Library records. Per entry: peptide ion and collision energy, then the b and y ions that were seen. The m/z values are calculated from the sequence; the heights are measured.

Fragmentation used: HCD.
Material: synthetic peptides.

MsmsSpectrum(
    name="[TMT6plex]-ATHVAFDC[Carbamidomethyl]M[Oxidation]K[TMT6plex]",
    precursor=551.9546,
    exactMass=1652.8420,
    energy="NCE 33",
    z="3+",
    ions=[(270.161, 839, "b3^2+"), (301.207, 50, "b1"), (319.695, 659, "b4^2+"), (342.175, 140, "y3^2+"), (355.213, 779, "b5^2+"), (376.276, 360, "y1"), (399.688, 60, "y4^2+"), (402.255, 130, "b2"), (428.748, 80, "b6^2+"), (473.222, 60, "y5^2+"), (486.261, 350, "b7^2+"), (508.741, 10, "y6^2+"), (523.311, 170, "y2"), (539.314, 999, "b3"), (566.276, 50, "b8^2+"), (638.382, 180, "b4"), (683.342, 200, "y3"), (709.419, 140, "b5"), (798.369, 170, "y4"), (856.488, 20, "b6"), (945.437, 120, "y5"), (971.515, 40, "b7"), (1016.474, 90, "y6")]
)

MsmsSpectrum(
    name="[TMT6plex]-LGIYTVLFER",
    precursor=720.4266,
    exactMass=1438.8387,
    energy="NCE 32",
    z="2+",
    ions=[(175.119, 999, "y1"), (304.162, 70, "y2"), (343.254, 609, "b1"), (400.276, 300, "b2"), (451.230, 80, "y3"), (513.360, 380, "b3"), (564.314, 90, "y4"), (663.382, 80, "y5"), (676.423, 220, "b4"), (764.430, 160, "y6"), (777.471, 370, "b5"), (876.539, 539, "b6"), (927.493, 350, "y7"), (989.623, 480, "b7"), (1040.578, 90, "y8"), (1097.599, 739, "y9"), (1136.692, 150, "b8"), (1265.734, 280, "b9")]
)

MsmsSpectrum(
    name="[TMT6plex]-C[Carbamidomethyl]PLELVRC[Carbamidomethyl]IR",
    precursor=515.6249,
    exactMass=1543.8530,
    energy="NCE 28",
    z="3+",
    ions=[(175.119, 250, "y1"), (288.203, 60, "y2"), (390.201, 340, "b1"), (408.747, 999, "y6^2+"), (448.234, 90, "y3"), (549.321, 80, "b7^2+"), (578.337, 220, "y9^2+"), (600.338, 140, "b3"), (629.336, 110, "b8^2+"), (685.878, 280, "b9^2+"), (729.380, 549, "b4"), (842.464, 80, "b5")]
)

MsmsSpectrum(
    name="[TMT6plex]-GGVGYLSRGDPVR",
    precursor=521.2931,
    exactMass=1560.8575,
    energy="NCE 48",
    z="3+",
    ions=[(175.119, 859, "y1"), (186.124, 10, "y3^2+"), (274.187, 40, "y2"), (287.192, 50, "b1"), (344.213, 230, "b2"), (371.240, 999, "y3"), (443.282, 190, "b3"), (500.303, 529, "b4"), (510.295, 30, "b8^2+"), (538.806, 10, "b9^2+"), (543.289, 30, "y5"), (596.320, 170, "b10^2+"), (663.366, 160, "b5"), (776.450, 30, "b6"), (863.482, 10, "b7")]
)

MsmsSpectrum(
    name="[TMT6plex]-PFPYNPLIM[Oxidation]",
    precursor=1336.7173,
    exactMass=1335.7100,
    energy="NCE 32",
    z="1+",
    ions=[(166.053, 10, "y1"), (279.137, 30, "y2"), (474.291, 549, "b2"), (489.274, 90, "y4"), (571.344, 40, "b3"), (603.317, 20, "y5"), (734.407, 260, "b4"), (848.450, 999, "b5"), (863.433, 30, "y7"), (945.503, 180, "b6"), (1058.587, 480, "b7"), (1171.671, 430, "b8")]
)

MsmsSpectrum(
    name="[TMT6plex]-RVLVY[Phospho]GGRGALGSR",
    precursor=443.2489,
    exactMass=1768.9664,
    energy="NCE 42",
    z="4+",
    ions=[(175.119, 659, "y1"), (193.639, 999, "b1^2+"), (243.174, 130, "b2^2+"), (262.151, 80, "y2"), (299.716, 260, "b3^2+"), (319.172, 799, "y3"), (349.250, 270, "b4^2+"), (358.712, 70, "y7^2+"), (386.271, 130, "b1"), (387.222, 50, "y8^2+"), (404.227, 100, "b8^3+"), (415.733, 440, "y9^2+"), (432.257, 529, "y4"), (446.913, 70, "b10^3+"), (470.765, 260, "b5^2+"), (499.275, 220, "b6^2+"), (503.294, 220, "y5"), (527.786, 180, "b7^2+"), (532.626, 70, "b13^3+"), (537.248, 549, "y10^2+"), (560.315, 599, "y6"), (586.782, 350, "y11^2+"), (598.424, 90, "b3"), (643.324, 80, "y12^2+")]
)

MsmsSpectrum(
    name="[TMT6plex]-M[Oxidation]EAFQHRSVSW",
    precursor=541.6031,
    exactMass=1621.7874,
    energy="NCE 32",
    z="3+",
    ions=[(205.097, 709, "y1"), (292.129, 549, "y2"), (377.206, 110, "b1"), (386.198, 120, "y6^2+"), (506.248, 549, "b2"), (559.281, 100, "y9^2+"), (573.290, 180, "b7^2+"), (577.285, 619, "b3"), (616.806, 370, "b8^2+"), (634.331, 989, "y5"), (666.340, 460, "b9^2+"), (709.856, 480, "b10^2+"), (724.354, 410, "b4"), (771.390, 999, "y6"), (852.412, 190, "b5"), (899.448, 400, "y7"), (1046.517, 110, "y8")]
)

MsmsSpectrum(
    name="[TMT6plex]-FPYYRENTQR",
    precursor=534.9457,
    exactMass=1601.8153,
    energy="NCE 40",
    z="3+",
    ions=[(175.119, 769, "y1"), (303.178, 90, "y2"), (377.239, 999, "b1"), (404.225, 110, "y3"), (474.291, 120, "b2"), (478.763, 100, "b5^2+"), (483.741, 50, "y7^2+"), (518.268, 220, "y4"), (543.284, 50, "b6^2+"), (565.273, 40, "y8^2+"), (600.306, 130, "b7^2+"), (613.799, 360, "y9^2+"), (637.355, 619, "b3"), (647.311, 320, "y5"), (650.830, 50, "b8^2+"), (714.859, 80, "b9^2+"), (800.418, 80, "b4"), (1226.591, 30, "y9")]
)

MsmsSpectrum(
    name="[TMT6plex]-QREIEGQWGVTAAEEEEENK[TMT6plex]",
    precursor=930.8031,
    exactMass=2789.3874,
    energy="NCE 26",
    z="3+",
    ions=[(376.276, 250, "y1"), (443.253, 270, "b5^2+"), (490.319, 290, "y2"), (535.793, 170, "b7^2+"), (619.361, 370, "y3"), (628.833, 210, "b8^2+"), (657.344, 500, "b9^2+"), (706.878, 999, "b10^2+"), (748.404, 490, "y4"), (757.402, 789, "b11^2+"), (792.920, 729, "b12^2+"), (828.439, 869, "b13^2+"), (877.446, 490, "y5"), (892.960, 859, "b14^2+"), (957.481, 569, "b15^2+"), (1006.489, 480, "y6"), (1022.003, 480, "b16^2+"), (1070.579, 190, "b7"), (1086.524, 290, "b17^2+"), (1135.532, 240, "y7"), (1151.045, 190, "b18^2+"), (1206.569, 440, "y8"), (1277.606, 260, "y9")]
)

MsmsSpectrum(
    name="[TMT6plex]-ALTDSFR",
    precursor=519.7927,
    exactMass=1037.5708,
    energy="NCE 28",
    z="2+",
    ions=[(175.119, 140, "y1"), (301.207, 60, "b1"), (409.219, 999, "y3"), (414.291, 40, "b2"), (515.339, 40, "b3"), (625.294, 20, "y5"), (630.366, 849, "b4"), (717.398, 90, "b5"), (738.378, 30, "y6"), (864.466, 70, "b6")]
)

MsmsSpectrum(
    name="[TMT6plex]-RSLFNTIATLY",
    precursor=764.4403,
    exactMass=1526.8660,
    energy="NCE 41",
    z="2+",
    ions=[(182.081, 130, "y1"), (295.165, 80, "y2"), (386.271, 80, "b1"), (424.253, 380, "b5^2+"), (473.303, 30, "b2"), (474.777, 999, "b6^2+"), (531.319, 480, "b7^2+"), (566.837, 420, "b8^2+"), (586.387, 30, "b3"), (617.361, 50, "b9^2+"), (733.456, 90, "b4"), (847.499, 230, "b5"), (948.546, 460, "b6"), (1061.630, 140, "b7"), (1132.668, 110, "b8"), (1233.715, 50, "b9")]
)

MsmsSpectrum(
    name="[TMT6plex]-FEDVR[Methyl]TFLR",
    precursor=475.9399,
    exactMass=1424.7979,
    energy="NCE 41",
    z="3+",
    ions=[(175.119, 829, "y1"), (288.203, 120, "y2"), (353.722, 20, "y5^2+"), (377.239, 280, "b1"), (403.256, 999, "y6^2+"), (435.271, 180, "y3"), (445.750, 50, "b5^2+"), (460.769, 20, "y7^2+"), (496.274, 50, "b6^2+"), (506.281, 350, "b2"), (525.291, 20, "y8^2+"), (536.319, 490, "y4"), (569.808, 30, "b7^2+"), (621.308, 989, "b3"), (720.377, 30, "b4")]
)

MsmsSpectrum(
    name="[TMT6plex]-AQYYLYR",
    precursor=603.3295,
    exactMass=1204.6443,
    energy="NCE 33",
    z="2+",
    ions=[(175.119, 999, "y1"), (301.207, 320, "b1"), (338.182, 80, "y2"), (429.266, 270, "b2"), (451.266, 50, "y3"), (592.329, 609, "b3"), (614.330, 80, "y4"), (755.393, 789, "b4"), (777.393, 130, "y5"), (868.477, 799, "b5"), (905.452, 190, "y6"), (1031.540, 240, "b6")]
)